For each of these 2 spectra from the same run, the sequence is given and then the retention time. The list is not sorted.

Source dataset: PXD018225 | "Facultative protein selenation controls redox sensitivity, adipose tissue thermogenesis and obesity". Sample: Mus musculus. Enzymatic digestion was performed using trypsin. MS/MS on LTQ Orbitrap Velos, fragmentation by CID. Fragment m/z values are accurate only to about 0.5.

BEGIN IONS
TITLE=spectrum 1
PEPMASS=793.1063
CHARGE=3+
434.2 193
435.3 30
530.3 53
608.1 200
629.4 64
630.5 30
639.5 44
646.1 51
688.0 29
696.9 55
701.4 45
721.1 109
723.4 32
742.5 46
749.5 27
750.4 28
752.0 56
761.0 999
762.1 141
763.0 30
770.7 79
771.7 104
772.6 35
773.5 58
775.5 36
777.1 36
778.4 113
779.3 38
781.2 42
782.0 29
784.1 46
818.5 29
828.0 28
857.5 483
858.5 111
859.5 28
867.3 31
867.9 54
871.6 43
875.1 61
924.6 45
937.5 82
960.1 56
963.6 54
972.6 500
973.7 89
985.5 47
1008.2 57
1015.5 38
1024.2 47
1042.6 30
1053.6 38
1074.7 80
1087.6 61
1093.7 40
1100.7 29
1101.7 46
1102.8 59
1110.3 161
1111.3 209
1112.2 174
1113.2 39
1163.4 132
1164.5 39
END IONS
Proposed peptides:
#1 [+229.1629]-TQAVLDK[+229.1629]PETLSSDASTR	99%
Interpreted peaks: 434.2 y4 | 723.4 y7 | 937.5 y9 | 761.0 y12^2 | 875.1 y14^2 | 924.6 y15^2 | 960.1 y16^2 | 1024.2 y17^2 | 530.3 b3 | 629.4 b4 | 742.5 b5 | 857.5 b6 | 608.1 b7^2 | 721.1 b9^2 | 771.7 b10^2 | 828.0 b11^2 | 871.6 b12^2 | 972.6 b14^2 | 1008.2 b15^2 | 435.3 y4 iso1 | 630.5 b4 iso1 | 858.5 b6 iso1
Recorded at 33.8 min

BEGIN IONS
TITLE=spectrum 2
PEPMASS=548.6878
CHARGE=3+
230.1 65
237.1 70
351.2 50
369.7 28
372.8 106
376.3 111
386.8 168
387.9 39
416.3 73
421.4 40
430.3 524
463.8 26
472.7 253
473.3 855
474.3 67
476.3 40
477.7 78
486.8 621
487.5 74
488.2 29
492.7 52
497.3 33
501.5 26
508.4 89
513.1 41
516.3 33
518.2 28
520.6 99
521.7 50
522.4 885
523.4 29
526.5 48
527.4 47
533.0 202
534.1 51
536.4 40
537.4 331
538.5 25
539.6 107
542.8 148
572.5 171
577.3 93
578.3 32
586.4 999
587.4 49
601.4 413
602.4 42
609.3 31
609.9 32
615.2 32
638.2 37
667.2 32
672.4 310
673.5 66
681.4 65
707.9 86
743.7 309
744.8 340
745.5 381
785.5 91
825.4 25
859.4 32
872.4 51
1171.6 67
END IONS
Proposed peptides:
#1 [+229.1629]-K[+229.1629]NASLAGAPK[+229.1629]	99%
Interpreted peaks: 376.3 y1 | 473.3 y2 | 237.1 y2^2 | 601.4 y4 | 672.4 y5 | 785.5 y6 | 872.4 y7 | 472.7 y8^2 | 351.2 b2^2 | 386.8 b3^2 | 430.3 b4^2 | 486.8 b5^2 | 522.4 b6^2 | 586.4 b8^2 | 520.6 y9-H2O^2 | 577.3 b8-H2O^2 | 542.8 precursor-H2O^3 | 474.3 y2 iso1 | 602.4 y4 iso1
Recorded at 19.9 min